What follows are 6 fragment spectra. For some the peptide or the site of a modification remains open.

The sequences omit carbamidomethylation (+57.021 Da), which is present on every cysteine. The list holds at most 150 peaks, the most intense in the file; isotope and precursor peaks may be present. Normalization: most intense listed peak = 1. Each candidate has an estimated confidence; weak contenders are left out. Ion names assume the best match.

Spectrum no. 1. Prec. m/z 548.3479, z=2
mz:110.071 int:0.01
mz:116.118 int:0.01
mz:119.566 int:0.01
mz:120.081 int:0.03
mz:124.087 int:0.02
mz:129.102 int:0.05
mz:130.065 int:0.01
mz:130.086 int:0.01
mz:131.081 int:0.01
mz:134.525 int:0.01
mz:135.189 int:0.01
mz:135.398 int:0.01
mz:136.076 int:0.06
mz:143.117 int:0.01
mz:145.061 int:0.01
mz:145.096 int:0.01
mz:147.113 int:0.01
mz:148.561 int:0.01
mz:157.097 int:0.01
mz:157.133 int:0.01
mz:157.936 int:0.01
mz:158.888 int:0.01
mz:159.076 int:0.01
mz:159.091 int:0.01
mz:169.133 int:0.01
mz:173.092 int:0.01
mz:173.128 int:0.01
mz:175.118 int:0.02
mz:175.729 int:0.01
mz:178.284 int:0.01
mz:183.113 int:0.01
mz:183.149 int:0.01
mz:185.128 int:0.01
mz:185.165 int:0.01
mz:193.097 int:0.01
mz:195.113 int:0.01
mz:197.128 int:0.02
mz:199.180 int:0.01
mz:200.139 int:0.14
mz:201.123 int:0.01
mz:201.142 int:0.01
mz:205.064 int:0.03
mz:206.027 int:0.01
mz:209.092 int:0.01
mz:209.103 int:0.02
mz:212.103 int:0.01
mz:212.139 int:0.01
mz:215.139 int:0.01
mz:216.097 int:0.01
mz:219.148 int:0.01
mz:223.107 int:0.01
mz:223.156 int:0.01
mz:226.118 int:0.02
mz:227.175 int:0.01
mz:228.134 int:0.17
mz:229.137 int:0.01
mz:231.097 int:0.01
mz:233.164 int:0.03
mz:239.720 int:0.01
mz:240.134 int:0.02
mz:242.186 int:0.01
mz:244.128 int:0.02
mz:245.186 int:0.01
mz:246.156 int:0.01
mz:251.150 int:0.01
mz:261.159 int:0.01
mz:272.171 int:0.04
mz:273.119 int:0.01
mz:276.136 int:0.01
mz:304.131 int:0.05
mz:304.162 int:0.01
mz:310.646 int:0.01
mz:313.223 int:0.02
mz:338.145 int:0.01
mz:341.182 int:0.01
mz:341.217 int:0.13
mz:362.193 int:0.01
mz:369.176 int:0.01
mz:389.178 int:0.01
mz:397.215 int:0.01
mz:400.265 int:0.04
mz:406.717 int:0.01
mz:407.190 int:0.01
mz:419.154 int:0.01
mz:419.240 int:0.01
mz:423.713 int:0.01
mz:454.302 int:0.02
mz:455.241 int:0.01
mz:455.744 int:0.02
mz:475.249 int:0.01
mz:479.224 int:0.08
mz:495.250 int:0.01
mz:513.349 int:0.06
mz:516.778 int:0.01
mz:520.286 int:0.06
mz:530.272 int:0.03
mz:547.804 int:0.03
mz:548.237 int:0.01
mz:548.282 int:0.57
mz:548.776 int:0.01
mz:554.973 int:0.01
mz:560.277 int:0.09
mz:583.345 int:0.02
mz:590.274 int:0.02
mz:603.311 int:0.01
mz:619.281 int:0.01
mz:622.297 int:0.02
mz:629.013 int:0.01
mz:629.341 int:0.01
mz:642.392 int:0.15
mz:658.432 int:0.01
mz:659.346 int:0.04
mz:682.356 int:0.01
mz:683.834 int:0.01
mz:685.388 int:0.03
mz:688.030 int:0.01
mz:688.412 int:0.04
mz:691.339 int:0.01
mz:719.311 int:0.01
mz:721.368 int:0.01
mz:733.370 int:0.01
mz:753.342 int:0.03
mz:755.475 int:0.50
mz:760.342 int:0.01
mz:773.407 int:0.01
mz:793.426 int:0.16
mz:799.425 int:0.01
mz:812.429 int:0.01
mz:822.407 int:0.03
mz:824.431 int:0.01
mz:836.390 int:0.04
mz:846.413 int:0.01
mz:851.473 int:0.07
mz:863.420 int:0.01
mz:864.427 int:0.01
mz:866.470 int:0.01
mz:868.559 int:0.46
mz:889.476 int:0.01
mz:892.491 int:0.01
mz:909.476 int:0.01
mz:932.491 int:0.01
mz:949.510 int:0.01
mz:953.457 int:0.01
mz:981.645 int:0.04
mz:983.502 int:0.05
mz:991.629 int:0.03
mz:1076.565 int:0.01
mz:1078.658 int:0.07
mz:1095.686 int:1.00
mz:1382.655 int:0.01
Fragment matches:
y1+ +R 175.118
y2+ +P 272.171
y3+ +K 400.265
y4+ +L 513.349
y5+ +E 642.392
y6+ +L 755.475
y7+ +I 868.559
y8+ +L 981.645
b2+ +NL 228.134
b3+ +I 341.217
b4+ +L 454.302
b5+ +E 583.345
a2+ 200.139
a3+ 313.223
p+ 1095.686
internal LI-CO 199.180
internal LI 227.175
internal LK 242.186
a2+ iso1 201.142
b2+ iso1 229.137
Interpretation: NLILELKPR (secure)
Mods: none
Explained intensity: 54%
Protein match: Unconventional myosin-Va (Myo5a, Q99104)
Organism: Mus musculus
Neutral mass: 1094.681 Da

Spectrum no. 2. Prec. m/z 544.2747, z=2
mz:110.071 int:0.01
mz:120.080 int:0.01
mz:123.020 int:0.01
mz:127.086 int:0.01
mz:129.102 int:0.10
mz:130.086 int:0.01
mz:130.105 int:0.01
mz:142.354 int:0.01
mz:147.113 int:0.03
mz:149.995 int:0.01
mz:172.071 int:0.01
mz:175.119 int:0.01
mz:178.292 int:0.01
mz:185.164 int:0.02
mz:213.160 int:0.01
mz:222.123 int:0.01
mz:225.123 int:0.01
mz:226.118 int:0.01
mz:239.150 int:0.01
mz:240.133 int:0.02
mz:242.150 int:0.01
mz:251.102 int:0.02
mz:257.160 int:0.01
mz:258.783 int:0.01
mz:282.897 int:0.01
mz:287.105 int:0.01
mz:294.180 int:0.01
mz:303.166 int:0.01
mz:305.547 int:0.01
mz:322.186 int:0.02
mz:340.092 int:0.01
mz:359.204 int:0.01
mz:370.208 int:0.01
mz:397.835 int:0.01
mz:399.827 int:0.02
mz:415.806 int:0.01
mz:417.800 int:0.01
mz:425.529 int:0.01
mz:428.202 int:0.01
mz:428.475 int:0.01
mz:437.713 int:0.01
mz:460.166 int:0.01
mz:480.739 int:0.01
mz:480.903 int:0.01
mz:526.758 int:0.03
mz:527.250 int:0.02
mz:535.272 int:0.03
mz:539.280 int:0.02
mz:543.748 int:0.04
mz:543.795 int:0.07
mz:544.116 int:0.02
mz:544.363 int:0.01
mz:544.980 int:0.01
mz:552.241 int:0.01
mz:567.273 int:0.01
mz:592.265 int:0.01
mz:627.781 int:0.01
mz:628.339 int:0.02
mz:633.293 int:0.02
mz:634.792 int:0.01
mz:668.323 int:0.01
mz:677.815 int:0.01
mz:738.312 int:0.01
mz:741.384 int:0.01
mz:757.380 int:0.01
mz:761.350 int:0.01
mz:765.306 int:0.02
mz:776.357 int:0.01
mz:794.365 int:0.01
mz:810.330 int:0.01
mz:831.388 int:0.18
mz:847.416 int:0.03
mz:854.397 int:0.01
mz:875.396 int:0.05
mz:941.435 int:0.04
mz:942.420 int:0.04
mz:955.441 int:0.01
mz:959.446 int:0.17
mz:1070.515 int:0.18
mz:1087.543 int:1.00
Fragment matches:
y1+ +K 147.113
y2+ +F 294.180
y5+ +SGT 539.280
y6+ +E 668.323
y7+ +Y 831.388
y8+ +Q 959.446
b2+ +KQ 257.160
b7+ 794.365
b8+ +F 941.435
y1-H2O+ 129.102
y1-NH3+ 130.086
y8-NH3+ 942.420
b2-H2O+ 239.150
b2-NH3+ 240.133
b7-H2O+ 776.357
p-H2O++ 535.272
p+ 1087.543
Imm-F 120.080
y1-H2O+ iso1 130.105
Interpretation: KQYESGTFK (secure)
Mods: none
Explained intensity: 68%
Protein match: Uridine 5'-monophosphate synthase (Umps, P13439)
Organism: Mus musculus
Neutral mass: 1086.535 Da

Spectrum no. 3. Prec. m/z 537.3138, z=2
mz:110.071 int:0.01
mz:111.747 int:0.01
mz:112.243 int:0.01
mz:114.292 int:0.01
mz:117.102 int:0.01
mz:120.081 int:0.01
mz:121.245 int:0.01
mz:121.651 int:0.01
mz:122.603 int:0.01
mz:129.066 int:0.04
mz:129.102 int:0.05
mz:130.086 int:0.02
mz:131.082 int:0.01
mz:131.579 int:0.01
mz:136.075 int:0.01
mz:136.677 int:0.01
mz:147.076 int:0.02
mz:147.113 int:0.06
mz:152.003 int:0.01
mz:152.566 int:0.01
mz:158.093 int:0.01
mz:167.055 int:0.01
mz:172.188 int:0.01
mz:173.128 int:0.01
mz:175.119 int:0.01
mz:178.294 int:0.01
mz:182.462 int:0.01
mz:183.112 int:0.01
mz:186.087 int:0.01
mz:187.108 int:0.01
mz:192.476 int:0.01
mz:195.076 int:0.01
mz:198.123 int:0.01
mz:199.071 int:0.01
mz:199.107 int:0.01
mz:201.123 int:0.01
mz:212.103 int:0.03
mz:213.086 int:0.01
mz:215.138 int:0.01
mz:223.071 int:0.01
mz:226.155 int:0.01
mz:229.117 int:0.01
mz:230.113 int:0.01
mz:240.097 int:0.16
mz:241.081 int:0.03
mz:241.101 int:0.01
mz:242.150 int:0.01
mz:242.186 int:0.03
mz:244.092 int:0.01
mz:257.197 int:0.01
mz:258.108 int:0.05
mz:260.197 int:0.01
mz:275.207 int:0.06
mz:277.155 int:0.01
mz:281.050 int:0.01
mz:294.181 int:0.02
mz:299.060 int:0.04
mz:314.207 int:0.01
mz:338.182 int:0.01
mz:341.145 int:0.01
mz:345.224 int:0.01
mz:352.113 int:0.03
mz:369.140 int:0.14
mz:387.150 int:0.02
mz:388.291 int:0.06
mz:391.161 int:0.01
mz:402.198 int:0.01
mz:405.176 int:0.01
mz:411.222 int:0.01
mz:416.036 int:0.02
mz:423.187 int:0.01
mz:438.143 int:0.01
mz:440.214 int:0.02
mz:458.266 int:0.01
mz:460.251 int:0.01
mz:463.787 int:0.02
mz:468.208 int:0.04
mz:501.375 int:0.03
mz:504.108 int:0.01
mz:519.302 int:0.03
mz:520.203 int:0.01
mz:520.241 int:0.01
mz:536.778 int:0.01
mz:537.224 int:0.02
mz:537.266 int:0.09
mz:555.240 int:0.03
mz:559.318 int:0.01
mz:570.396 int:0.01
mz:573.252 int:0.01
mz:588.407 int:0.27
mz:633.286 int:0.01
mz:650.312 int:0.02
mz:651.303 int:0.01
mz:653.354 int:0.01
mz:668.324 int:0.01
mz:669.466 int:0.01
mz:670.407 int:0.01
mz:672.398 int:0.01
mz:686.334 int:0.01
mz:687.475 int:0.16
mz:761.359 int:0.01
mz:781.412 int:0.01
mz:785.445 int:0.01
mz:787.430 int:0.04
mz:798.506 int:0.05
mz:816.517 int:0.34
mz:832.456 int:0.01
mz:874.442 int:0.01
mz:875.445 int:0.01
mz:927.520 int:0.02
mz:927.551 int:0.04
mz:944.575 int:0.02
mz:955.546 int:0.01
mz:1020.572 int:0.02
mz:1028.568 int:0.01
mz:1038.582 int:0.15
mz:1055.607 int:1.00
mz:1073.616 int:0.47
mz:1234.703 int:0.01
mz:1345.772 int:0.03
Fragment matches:
y1+ +K 147.113
y2+ +K 275.207
y3+ +L 388.291
y4+ +I 501.375
y5+ +S 588.407
y6+ +V 687.475
y7+ +E 816.517
y8+ +Q 944.575
b2+ +EQ 258.108
b3+ +E 387.150
b5+ +VS 573.252
b6+ +I 686.334
b8+ +LK 927.520
y1-H2O+ 129.102
y1-NH3+ 130.086
y2-H2O+ 257.197
y5-H2O+ 570.396
y6-H2O+ 669.466
y7-H2O+ 798.506
y8-NH3+ 927.551
y8-H2O++ 463.787
b2-H2O+ 240.097
b2-NH3+ 241.081
b3-H2O+ 369.140
b4-H2O+ 468.208
b5-H2O+ 555.240
b6-H2O+ 668.324
b7-H2O+ 781.412
a2+ 230.113
p+ 1073.616
internal SI-CO 173.128
internal SI-H2O 183.112
internal VS 187.108
internal SI 201.123
internal EV 229.117
internal LK 242.186
internal SIL 314.207
b2-H2O+ iso1 241.101
Interpretation: EQEVSILKK (secure)
Mods: none
Explained intensity: 54%
Protein match: Myosin-9 (Myh9, Q8VDD5)
Organism: Mus musculus
Neutral mass: 1072.613 Da

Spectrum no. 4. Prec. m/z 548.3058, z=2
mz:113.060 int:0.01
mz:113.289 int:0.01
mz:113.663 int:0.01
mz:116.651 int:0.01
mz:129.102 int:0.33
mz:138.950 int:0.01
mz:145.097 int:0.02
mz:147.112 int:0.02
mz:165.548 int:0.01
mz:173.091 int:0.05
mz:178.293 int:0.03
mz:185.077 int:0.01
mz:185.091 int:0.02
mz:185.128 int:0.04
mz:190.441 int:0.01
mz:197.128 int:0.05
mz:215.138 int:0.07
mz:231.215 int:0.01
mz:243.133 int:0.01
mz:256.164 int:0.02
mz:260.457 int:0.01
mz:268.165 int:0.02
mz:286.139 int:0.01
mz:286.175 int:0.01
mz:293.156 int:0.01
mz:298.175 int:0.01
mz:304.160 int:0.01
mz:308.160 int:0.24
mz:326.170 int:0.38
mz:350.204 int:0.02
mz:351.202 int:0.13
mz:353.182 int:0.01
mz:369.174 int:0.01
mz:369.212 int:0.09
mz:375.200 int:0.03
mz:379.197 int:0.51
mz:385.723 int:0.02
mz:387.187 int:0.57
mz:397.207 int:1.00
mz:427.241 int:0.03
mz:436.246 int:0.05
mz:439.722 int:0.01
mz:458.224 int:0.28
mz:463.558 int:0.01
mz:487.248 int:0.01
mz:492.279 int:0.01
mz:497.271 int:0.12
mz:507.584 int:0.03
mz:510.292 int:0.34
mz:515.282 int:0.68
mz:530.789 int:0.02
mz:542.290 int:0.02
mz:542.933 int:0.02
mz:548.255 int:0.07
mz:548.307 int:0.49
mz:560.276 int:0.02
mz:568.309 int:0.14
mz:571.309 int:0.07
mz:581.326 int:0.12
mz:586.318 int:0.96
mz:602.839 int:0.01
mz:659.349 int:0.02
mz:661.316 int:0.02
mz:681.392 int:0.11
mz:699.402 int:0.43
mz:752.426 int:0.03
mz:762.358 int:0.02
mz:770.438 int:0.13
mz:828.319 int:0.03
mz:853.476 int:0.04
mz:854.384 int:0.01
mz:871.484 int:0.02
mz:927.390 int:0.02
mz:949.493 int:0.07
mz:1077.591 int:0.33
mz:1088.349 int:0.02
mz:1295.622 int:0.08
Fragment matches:
y1+ +K 147.112
y3+ +YS 397.207
b2+ +AI 185.128
b3+ +A 256.164
b6+ +IDS 571.309
b7+ +K 699.402
b7++ 350.204
b9+ +YS 949.493
y1-H2O+ 129.102
y3-H2O+ 379.197
b7-H2O+ 681.392
p++ 548.307
internal AIDS 387.187
Interpretation: AIAIDSKYSK (favoured)
Neutral mass: 1094.597 Da

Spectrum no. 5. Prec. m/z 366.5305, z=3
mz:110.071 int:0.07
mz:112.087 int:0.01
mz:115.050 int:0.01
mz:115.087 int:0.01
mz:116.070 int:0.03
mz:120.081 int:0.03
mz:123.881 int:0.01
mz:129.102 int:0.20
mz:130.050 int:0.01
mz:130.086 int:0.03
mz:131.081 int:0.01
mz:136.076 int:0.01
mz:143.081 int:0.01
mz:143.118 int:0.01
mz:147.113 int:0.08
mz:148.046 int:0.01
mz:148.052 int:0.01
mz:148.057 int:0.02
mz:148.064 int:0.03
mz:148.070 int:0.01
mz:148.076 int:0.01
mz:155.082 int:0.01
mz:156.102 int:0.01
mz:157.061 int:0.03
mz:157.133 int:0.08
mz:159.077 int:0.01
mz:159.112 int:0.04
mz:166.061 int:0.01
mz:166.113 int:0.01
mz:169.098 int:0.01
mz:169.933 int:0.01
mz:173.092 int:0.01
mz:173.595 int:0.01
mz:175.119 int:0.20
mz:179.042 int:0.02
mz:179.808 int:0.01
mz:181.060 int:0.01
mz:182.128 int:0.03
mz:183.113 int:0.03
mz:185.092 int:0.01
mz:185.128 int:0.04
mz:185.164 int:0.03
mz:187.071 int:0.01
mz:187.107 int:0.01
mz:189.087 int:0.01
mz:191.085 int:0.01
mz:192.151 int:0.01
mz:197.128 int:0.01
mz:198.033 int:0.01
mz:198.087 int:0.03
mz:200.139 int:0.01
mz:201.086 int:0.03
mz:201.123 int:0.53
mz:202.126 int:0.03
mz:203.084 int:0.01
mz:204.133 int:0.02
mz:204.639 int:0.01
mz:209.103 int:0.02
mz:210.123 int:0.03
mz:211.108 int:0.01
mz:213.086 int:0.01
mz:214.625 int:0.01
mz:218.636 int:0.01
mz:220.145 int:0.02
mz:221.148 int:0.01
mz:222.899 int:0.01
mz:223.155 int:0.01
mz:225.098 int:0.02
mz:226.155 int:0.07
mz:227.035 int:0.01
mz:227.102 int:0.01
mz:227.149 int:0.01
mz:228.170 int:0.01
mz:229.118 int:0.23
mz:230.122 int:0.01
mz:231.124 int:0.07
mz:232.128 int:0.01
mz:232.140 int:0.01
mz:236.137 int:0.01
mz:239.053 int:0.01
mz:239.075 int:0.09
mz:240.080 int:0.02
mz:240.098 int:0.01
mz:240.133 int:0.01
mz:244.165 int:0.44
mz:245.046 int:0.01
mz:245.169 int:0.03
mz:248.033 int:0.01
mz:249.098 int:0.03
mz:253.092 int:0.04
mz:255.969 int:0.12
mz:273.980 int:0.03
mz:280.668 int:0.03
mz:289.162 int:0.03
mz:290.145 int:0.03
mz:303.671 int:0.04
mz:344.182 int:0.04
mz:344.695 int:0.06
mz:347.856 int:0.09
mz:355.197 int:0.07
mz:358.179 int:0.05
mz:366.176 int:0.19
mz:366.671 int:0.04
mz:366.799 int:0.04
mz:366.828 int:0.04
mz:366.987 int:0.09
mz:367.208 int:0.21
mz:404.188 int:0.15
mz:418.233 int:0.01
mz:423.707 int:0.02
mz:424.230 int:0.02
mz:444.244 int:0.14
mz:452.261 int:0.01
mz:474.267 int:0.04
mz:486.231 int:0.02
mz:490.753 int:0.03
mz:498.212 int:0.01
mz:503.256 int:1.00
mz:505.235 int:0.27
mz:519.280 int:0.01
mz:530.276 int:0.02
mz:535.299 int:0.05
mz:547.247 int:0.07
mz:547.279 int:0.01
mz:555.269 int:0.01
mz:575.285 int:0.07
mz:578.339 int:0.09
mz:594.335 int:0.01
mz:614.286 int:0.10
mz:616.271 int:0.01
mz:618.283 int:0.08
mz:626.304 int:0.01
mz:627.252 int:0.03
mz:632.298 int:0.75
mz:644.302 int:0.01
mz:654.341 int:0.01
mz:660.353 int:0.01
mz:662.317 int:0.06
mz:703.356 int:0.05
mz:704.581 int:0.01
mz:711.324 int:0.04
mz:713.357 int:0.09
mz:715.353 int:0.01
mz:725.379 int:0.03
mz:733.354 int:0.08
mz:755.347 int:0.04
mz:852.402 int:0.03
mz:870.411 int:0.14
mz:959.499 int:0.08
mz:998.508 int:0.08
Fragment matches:
y1+ +K 147.113
y2+ +P 244.165
y3++ +E 187.107
y4+ +A 444.244
y5+ +M 575.285
y6+ +S 662.317
y7+ +A 733.354
y8+ +H 870.411
y9+ +K 998.508
b2+ +VK 228.170
b4++ +HA 218.636
b6+ +SM 654.341
b7+ +A 725.379
y1-H2O+ 129.102
y1-NH3+ 130.086
y2-H2O+ 226.155
y3-H2O+ 355.197
y6-H2O+ 644.302
y7-H2O++ 358.179
y8-H2O+ 852.402
y9-H2O++ 490.753
b4-NH3++ 210.123
internal KHAS 424.230
Imm-H 110.071
y2+ iso1 245.169
Interpretation: VKHASMAEPK (secure)
Mods: none
Explained intensity: 22%
Protein match: Beta-2-microglobulin (B2m, P01887)
Organism: Mus musculus
Neutral mass: 1096.570 Da

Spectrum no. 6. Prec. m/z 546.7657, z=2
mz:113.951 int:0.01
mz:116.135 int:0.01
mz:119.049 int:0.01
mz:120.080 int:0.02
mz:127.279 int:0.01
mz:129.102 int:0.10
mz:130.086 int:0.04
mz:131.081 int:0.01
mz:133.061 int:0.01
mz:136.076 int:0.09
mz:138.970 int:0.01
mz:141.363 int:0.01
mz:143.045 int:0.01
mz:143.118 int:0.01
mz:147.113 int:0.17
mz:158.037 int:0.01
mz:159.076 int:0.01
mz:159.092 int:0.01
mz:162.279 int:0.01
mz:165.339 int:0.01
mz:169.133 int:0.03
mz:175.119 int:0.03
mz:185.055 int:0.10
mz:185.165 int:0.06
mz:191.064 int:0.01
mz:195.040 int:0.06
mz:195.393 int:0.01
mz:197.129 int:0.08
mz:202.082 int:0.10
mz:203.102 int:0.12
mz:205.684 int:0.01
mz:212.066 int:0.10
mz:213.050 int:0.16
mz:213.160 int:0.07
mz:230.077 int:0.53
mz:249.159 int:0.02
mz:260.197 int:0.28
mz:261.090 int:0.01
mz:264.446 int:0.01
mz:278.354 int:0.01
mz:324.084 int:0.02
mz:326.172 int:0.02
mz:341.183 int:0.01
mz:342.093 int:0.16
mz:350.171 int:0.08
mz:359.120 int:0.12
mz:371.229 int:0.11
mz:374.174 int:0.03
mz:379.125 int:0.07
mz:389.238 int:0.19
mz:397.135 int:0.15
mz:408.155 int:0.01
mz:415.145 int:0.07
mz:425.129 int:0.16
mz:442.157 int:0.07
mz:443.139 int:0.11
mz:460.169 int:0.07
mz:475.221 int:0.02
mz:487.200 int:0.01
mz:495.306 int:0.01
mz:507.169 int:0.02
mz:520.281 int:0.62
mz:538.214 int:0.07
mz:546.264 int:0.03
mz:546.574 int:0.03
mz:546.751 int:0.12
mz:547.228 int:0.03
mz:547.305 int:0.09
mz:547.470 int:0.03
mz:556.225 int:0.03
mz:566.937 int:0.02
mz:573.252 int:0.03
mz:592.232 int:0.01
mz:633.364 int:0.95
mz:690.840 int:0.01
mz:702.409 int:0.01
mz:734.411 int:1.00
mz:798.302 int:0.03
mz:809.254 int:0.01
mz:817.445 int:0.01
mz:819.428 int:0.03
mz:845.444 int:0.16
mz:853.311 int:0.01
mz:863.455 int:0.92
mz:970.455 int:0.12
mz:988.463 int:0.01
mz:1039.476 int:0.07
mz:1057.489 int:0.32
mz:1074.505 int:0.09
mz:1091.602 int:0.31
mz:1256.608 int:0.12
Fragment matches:
y1+ +K 147.113
y2+ +L 260.197
y3+ +E 389.238
y4+ +M 520.281
y5+ +L 633.364
y6+ +T 734.411
y7+ +E 863.455
b2+ +DN 230.077
b3+ +E 359.120
b4+ +T 460.169
b5+ +L 573.252
y1-H2O+ 129.102
y1-NH3+ 130.086
y3-H2O+ 371.229
y7-H2O+ 845.444
b2-H2O+ 212.066
b2-NH3+ 213.050
b3-NH3+ 342.093
b4-H2O+ 442.157
b4-NH3+ 443.139
b5-NH3+ 556.225
a2+ 202.082
internal ME 261.090
internal LME 374.174
internal ETLM 475.221
Interpretation: DNETLMELK (secure)
Mods: none
Explained intensity: 66%
Protein match: Tropomodulin-3 (Tmod3, Q9JHJ0)
Organism: Mus musculus
Neutral mass: 1091.517 Da

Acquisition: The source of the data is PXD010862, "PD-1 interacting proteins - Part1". Sample origin: Mus musculus. Enzyme used for proteolysis: trypsin. Which instrument? Orbitrap Fusion Lumos. Fragment peaks have been charge-reduced to 1+ wherever their charge could be determined.